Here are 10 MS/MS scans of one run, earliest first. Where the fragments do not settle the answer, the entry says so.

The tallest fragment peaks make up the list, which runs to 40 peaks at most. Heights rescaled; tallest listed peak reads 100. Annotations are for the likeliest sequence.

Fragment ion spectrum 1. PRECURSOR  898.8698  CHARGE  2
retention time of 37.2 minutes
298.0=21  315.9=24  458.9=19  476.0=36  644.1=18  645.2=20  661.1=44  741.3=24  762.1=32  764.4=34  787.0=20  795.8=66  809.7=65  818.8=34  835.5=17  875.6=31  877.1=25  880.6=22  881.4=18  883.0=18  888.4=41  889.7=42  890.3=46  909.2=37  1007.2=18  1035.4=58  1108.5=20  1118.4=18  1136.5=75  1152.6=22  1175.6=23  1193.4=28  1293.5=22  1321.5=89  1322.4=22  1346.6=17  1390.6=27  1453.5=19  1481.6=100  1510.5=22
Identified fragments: 315.9 y2+ +HC(cam), 476.0 y3+ +C(cam), 661.1 y5+ +GQ, 762.1 y6+ +T, 909.2 y7+ +F, 1152.6 y9+ +NE, 1510.5 y12+ +PTC(cam), 645.2 b4+, 888.4 b6+ +NE, 1035.4 b7+ +F, 1136.5 b8+ +T, 1193.4 b9+ +G, 1321.5 b10+ +Q, 1481.6 b11+ +C(cam), 809.7 b12++ +H, 298.0 y2-H2O+, 644.1 y5-NH3+, 741.3 b5-H2O+, 1118.4 b8-H2O+, 1175.6 b9-H2O+, 1108.5 a8+, 1293.5 a10+, 1453.5 a11+, 889.7 prec-H2O++, 1322.4 b10+ 13C
Leading candidate: (tmt)-GPTC(cam)NEFTGQC(cam)HC(cam) 99%
Modified residues: a TMT 6/10/11-plex tag on the N-terminus, carbamidomethylation on C4, carbamidomethylation on C11 and carbamidomethylation on C13 | Elemental formula: C69[13C]4H110N21[15N]O25S3 | Theoretical neutral mass: 1795.7279 Da | Error: -1.6 ppm | Cleavages seen: 9 of 12 | Source protein: Laminin subunit beta-2 (LAMB2, P55268) | Protein's organism: Homo sapiens | Measured neutral mass: 1795.725 Da | Cleavage: one end was not made by the enzyme

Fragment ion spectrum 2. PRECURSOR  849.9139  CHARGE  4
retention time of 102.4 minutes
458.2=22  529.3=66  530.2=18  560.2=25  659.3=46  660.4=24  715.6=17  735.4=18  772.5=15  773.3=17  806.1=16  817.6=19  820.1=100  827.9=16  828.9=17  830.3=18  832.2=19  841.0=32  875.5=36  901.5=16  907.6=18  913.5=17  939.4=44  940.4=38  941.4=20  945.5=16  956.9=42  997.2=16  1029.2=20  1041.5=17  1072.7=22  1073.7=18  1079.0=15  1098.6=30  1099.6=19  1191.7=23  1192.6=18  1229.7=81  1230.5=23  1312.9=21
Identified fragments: 560.2 y4+, 659.3 y5+ +V, 772.5 y6+ +I, 1029.2 y17++, 1072.7 y18++ +S, 715.6 y18+++, 458.2 b2+ +(tmt)-DL, 529.3 b3+ +A, 939.4 b7+, 1098.6 b18++, 1191.7 b20++ +GE, 1312.9 b22++ +NQ, 530.2 b3+ 13C, 660.4 y5+ 13C
Leading candidate: (tmt)-DLAPPSEPSESFQEHTVDGENQIVFTHR selected as M+1 80%
Measured neutral mass: 3395.626 Da (M+1 peak)

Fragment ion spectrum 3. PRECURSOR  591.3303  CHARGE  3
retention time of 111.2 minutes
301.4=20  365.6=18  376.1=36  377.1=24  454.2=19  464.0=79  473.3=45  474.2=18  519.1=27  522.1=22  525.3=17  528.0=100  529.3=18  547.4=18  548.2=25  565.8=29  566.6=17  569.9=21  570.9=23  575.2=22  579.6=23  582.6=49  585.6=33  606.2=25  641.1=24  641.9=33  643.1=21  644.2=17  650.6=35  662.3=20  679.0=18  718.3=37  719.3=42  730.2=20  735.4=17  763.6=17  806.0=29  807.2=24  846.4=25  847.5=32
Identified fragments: 376.1 y1+ +K(tmt), 473.3 y2+ +P, 730.2 y4+ +QE, 365.6 y4++, 464.0 y6++ +PV, 528.0 y7++ +Q, 718.3 b6+, 846.4 b7+ +Q, 522.1 b9++ +PV, 650.6 b11++ +QE, 585.6 prec-H2O+++, 474.2 y2+ 13C
Leading candidate: DLYVNIQPVQEPK(tmt) 99%
Modified residues: a TMT 6/10/11-plex tag on K13 | Elemental formula: C78[13C]4H131N18[15N]O24 | Theoretical neutral mass: 1770.9719 Da | Error: -1.6 ppm | Cleavages seen: 5 of 12 | Source protein: RNA 3'-terminal phosphate cyclase (RTCA, O00442) | Protein's organism: Homo sapiens | Measured neutral mass: 1770.969 Da

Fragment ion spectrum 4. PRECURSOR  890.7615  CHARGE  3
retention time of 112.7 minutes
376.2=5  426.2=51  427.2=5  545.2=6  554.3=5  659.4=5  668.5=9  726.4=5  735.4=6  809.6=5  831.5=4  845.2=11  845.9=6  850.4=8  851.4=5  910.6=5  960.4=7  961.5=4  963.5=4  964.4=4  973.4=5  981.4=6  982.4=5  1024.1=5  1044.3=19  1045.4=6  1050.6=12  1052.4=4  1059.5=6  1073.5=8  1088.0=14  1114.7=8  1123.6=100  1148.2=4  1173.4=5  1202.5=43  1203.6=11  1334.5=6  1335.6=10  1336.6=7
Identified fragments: 376.2 y1+ +K(tmt), 850.4 y5+, 426.2 y5++, 981.4 y6+ +M, 1052.4 y7+ +A, 1335.6 y9+ +PW, 668.5 y9++, 545.2 b3+ +(tmt)-VES, 963.5 b7+, 1334.5 b10+ +QQD, 910.6 b14++, 1073.5 b8-H2O+, 845.2 b13++ or y12-H2O++, 851.4 y5+ 13C, 982.4 y6+ 13C, 1336.6 y9+ 13C
Leading candidate: (tmt)-VESPGTYQQDPWAMTDEEK(tmt) selected as M+1 50% or (tmt)-VESPGTYQQ(deam)DPWAMTDEEK(tmt) 15% or (tmt)-VESPGTYQ(deam)QDPWAMTDEEK(tmt) 10%
Measured neutral mass: 2669.263 Da (M+1 peak)

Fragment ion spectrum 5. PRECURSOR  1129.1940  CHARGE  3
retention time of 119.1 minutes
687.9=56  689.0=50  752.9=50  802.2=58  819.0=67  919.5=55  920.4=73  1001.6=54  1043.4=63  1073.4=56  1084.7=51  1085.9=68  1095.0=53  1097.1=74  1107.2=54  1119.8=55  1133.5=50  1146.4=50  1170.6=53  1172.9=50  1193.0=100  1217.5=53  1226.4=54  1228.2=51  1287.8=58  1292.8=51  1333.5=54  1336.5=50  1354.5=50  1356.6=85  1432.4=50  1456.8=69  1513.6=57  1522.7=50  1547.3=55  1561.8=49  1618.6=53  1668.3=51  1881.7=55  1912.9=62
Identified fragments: 1001.6 y9+, 1287.8 y12+ +SQA, 687.9 b8++, 819.0 b10++ +MM, 1193.0 b18++, 1228.2 b19++ +A, 1356.6 b21++ +QE, 1456.8 b23++ +AE, 1513.6 b24++ +I
Leading candidate: (tmt)-K(tmt)QDDADQDMMMAGMASQAAQEAEINAR selected as M+1 85%
Modified residues: a TMT 6/10/11-plex tag on the N-terminus and a TMT 6/10/11-plex tag on K1 | Elemental formula: C130[13C]8H228N38[15N]2O50S4 | Theoretical neutral mass: 3383.5620 Da | Cleavages seen: 8 of 26 | Source protein: Laminin subunit gamma-1 (LAMC1, P11047) | Protein's organism: Homo sapiens | Measured neutral mass: 3384.560 Da (M+1 peak)

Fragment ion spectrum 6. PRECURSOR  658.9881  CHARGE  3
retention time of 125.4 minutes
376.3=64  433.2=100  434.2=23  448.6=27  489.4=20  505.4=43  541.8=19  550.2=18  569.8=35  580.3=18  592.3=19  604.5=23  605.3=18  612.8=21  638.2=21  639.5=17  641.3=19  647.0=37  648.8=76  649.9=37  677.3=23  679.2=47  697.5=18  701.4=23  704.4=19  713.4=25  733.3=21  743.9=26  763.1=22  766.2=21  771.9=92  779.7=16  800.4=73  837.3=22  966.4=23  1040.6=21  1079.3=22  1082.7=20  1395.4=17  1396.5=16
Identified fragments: 376.3 y1+ +K(tmt), 433.2 y2+ +G, 580.3 y3+ +F, 448.6 y7++, 505.4 y8++ +L, 569.8 y9++ +E, 648.8 y11++ +SA, 713.4 y12++ +E, 550.2 b5+, 679.2 b6+ +E, 766.2 b7+ +S, 837.3 b8+ +A, 966.4 b9+ +E, 1079.3 b10+ +L, 641.3 b12++ +DS, 1395.4 b14+ +GG, 771.9 b15++ +F, 800.4 b16++ +G, 677.3 y5-NH3+, 704.4 y12-H2O++, 763.1 b15-H2O++, 434.2 y2+ 13C, 1396.5 b14+ 13C
Leading candidate: SSDFLESAELDSGGFGK(tmt) 99%
Modified residues: a TMT 6/10/11-plex tag on K17 | Elemental formula: C83[13C]4H132N19[15N]O32 | Theoretical neutral mass: 1973.9421 Da | Error: +0.2 ppm | Cleavages seen: 10 of 16 | Source protein: Receptor-interacting serine/threonine-protein kinase 1 (RIPK1, Q13546) | Protein's organism: Homo sapiens | Measured neutral mass: 1973.942 Da

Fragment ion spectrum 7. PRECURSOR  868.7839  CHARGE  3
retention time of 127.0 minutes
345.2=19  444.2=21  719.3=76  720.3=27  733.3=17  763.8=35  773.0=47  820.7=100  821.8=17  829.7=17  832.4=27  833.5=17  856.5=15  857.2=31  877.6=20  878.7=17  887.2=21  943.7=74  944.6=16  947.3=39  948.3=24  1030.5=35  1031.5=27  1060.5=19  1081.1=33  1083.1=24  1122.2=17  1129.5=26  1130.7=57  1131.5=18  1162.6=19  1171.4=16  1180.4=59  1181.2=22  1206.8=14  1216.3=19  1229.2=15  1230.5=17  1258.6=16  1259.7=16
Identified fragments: 345.2 y3+ +VAR, 444.2 y4+ +V, 719.3 y6+ +N(deam)C(cam), 832.4 y7+ +L, 947.3 y8+ +D, 1060.5 y9+ +L, 733.3 b5+, 1030.5 b8+ +PTV, 1129.5 b9+ +V, 1258.6 b10+ +E, 773.0 b13++ +GQT, 829.7 b14++ +L, 887.2 b15++ +D, 943.7 b16++ +L, 1081.1 b18++ +N(deam)C(cam), 1130.7 b19++ +V, 1180.4 b20++ +V, 763.8 b13-H2O++, 820.7 b14-H2O++, 1206.8 b21-H2O++, 720.3 y6+ 13C, 833.5 y7+ 13C, 948.3 y8+ 13C, 1031.5 b8+ 13C
Leading candidate: (tmt)-IESSSPTVVEGQTLDLN(deam)C(cam)VVAR 98%
Modified residues: a TMT 6/10/11-plex tag on the N-terminus, deamidation on N17 and carbamidomethylation on C18 | Elemental formula: C107[13C]4H187N28[15N]O40S | Theoretical neutral mass: 2603.3315 Da | Error: -0.6 ppm | Cleavages seen: 11 of 21 | Source protein: Basement membrane-specific heparan sulfate proteoglycan core protein (HSPG2, P98160) | Protein's organism: Homo sapiens | Measured neutral mass: 2603.330 Da

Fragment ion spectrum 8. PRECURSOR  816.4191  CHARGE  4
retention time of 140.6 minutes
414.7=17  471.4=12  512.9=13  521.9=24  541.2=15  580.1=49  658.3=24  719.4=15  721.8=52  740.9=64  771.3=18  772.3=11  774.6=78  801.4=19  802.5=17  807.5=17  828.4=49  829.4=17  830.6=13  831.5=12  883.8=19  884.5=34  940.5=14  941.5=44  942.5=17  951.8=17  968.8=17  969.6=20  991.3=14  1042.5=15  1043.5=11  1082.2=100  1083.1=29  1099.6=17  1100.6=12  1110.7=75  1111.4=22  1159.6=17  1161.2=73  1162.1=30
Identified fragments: 719.4 y12++, 883.8 y15++ +EIS, 940.5 y16++ +I, 1082.2 y19++ +PEG, 721.8 y19+++, 1110.7 y20++ +G, 740.9 y20+++, 1161.2 y21++ +T, 774.6 y21+++, 658.3 b4+, 771.3 b5+ +L, 828.4 b6+ +G, 941.5 b7+ +I, 1042.5 b8+ +T, 521.9 b8++, 1099.6 b9+ +G, 991.3 b17++, 1159.6 b20-H2O++, 968.8 y17++ or y27+++, 772.3 b5+ 13C, 829.4 b6+ 13C, 942.5 b7+ 13C, 1043.5 b8+ 13C, 1100.6 b9+ 13C
Leading candidate: (tmt)-EALDLGITGPEGIEISRPEELEAEATHR selected as M+1 35%
Measured neutral mass: 3261.647 Da (M+1 peak)

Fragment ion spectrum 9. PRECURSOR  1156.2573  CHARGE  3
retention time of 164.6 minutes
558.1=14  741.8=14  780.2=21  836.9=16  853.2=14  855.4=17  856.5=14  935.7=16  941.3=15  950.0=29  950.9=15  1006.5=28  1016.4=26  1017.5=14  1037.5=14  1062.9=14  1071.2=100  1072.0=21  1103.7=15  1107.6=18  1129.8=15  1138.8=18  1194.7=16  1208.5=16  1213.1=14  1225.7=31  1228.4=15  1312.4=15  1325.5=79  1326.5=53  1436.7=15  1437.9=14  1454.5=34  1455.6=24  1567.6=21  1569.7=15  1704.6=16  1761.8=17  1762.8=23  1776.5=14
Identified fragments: 1016.4 y10+, 1228.4 y12+ +PD, 1325.5 y13+ +P, 1567.6 y15+ +LE, 853.2 y16++ +H, 558.1 b3+ +(tmt)-QAE, 855.4 b6+ +AIL, 1761.8 b14+, 950.0 b15++ +H, 1006.5 b16++ +L, 1071.2 b17++ +E, 1225.7 b20++ +PPD, 1454.5 y14+ or y27++, 1017.5 y10+ 13C, 1326.5 y13+ 13C
Leading candidate: (tmt)-QAEAILSNQEYTLAHLEPPDSLEAAEAGIR selected as M+1 30%
Measured neutral mass: 3465.750 Da (M+1 peak)

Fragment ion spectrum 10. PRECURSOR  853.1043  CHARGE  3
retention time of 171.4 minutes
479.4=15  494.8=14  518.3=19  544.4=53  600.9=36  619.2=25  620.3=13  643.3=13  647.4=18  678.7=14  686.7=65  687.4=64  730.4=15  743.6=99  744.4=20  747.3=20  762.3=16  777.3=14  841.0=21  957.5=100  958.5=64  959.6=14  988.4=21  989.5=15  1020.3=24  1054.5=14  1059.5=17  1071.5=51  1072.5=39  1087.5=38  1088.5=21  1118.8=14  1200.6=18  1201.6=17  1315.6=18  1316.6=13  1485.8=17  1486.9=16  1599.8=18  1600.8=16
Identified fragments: 518.3 y4+, 619.2 y5+ +T, 747.3 y6+ +Q, 957.5 y8+ +PI, 479.4 y8++, 1071.5 y9+ +N, 678.7 y12++ +DGL, 643.3 b4+, 988.4 b7+ +TDE, 494.8 b7++, 1087.5 b8+ +V, 544.4 b8++, 1200.6 b9+ +L, 600.9 b9++, 1315.6 b10+ +D, 686.7 b11++ +G, 1485.8 b12+ +L, 743.6 b12++, 1599.8 b13+ +N, 1020.3 b17++, 730.4 y6-NH3+, 1054.5 y9-NH3+, 1059.5 a8+, 620.3 y5+ 13C, 958.5 y8+ 13C, 989.5 b7+ 13C, 1072.5 y9+ 13C, 1088.5 b8+ 13C, 1201.6 b9+ 13C, 1316.6 b10+ 13C, 1486.9 b12+ 13C, 1600.8 b13+ 13C
Leading candidate: (tmt)-ANDITDEVLDGLNPIQTDVER selected as M+1 90%
Modified residues: a TMT 6/10/11-plex tag on the N-terminus | Elemental formula: C105[13C]4H179N28[15N]O41 | Theoretical neutral mass: 2555.2918 Da | Cleavages seen: 11 of 20 | Source protein: Laminin subunit alpha-3 (LAMA3, Q16787) | Protein's organism: Homo sapiens | Measured neutral mass: 2556.291 Da (M+1 peak)

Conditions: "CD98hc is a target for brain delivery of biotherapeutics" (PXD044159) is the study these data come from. Material from Homo sapiens was analysed. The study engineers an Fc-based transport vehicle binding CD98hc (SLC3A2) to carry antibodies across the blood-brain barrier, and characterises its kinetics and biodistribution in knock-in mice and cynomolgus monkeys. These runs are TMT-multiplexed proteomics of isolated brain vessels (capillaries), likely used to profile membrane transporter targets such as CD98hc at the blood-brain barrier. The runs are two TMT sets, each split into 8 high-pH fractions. Digestion: trypsin. For these measurements the instrument was Orbitrap Fusion and fragmentation was done by CID. Fragments were measured at unit resolution, so match them within 0.5 m/z.